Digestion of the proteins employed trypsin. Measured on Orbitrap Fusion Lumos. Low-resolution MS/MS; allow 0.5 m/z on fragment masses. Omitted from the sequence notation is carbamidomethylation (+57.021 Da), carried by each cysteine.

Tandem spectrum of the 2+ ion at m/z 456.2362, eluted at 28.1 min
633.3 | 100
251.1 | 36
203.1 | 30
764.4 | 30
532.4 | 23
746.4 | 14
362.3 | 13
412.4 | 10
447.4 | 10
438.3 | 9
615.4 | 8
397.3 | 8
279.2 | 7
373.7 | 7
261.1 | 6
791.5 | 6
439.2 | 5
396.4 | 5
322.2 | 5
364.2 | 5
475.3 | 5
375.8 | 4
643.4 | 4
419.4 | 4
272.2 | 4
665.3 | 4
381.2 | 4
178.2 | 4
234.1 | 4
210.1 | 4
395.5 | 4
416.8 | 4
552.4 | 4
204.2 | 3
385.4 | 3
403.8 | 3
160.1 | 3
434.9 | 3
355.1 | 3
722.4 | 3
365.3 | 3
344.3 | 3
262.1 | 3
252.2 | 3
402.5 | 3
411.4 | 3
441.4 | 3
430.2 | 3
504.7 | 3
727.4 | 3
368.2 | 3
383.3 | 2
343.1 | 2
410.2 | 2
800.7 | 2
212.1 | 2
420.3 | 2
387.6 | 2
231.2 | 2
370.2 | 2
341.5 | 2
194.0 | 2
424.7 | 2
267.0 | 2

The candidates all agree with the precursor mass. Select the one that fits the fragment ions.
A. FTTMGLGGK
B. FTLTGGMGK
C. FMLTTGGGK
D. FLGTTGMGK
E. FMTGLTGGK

Option E: FMTGLTGGK. How many b and y ions match? 3 for A, 3 for B, 7 for C, 4 for D and 9 for E.

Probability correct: 99%
Fragment ions: 251.1 = a2, 279.2 = b2, 344.3 = y4-H2O, 362.3 = y4, 447.4 = parent-H2O++, 475.3 = y5, 532.4 = y6, 615.4 = y7-H2O, 633.3 = y7, 746.4 = y8-H2O, 764.4 = y8